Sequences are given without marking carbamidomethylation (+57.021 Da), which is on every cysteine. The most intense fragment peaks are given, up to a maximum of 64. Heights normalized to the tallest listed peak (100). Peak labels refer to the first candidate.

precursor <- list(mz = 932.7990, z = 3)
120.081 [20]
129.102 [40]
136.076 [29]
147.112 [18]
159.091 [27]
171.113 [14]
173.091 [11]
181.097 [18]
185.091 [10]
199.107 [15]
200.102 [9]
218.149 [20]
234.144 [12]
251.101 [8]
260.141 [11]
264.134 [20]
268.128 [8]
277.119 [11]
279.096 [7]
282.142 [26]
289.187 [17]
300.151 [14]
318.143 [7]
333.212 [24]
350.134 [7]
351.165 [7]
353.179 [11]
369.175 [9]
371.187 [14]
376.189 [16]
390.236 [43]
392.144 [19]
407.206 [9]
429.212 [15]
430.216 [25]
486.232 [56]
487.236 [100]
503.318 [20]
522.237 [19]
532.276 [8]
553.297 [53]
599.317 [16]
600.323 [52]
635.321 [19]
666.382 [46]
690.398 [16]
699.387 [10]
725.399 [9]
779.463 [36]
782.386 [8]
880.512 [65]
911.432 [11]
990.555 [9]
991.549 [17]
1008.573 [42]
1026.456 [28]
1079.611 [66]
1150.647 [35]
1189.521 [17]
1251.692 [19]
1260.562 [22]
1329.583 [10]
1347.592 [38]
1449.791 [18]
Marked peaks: 1079.611 is y10, 880.512 is y8, 553.297 is y5, 666.382 is y6, 390.236 is y4, 1008.573 is y9, 129.102 is y1-H2O, 1347.592 is b11, 779.463 is y7, 1150.647 is y11, 136.076 is Y immonium, 1026.456 is b8, 1260.562 is b10, 218.149 is y2, 120.081 is F immonium, 392.144 is FED internal, 522.237 is b4, 1251.692 is y12, 635.321 is b5, 181.097 is PT-H2O internal, 147.112 is y1, 1449.791 is y14, 991.549 is y9-NH3, 1189.521 is b9, 289.187 is y3, 376.189 is FDI internal, 199.107 is PT internal, 171.113 is PT-CO internal, 260.141 is b2, 911.432 is b7, 277.119 is FE internal, 173.091 is TA internal, 185.091 is SP internal, 1329.583 is b11-H2O, 725.399 is y14 2+, 990.555 is y9-H2O, 200.102 is AQ internal, 407.206 is b3, 251.101 is DY-CO internal, 782.386 is b6, 350.134 is DYA internal, 279.096 is DY internal
Best match: MKFDIFEDYASPTTAAQTLLYTAAK (99%)
Modified residues: none
Elemental formula: C128H194N28O40S
Calculated monoisotopic mass: 2795.3728 Da
Error: +0.9 ppm
Intensity explained: 65%
Cleavages seen: 22 of 24
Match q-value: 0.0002
Neutral mass: 2795.375 Da

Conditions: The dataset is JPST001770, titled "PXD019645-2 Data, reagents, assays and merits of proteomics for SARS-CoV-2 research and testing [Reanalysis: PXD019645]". Proteolysis: trypsin. Instrument of acquisition: Orbitrap Fusion Lumos.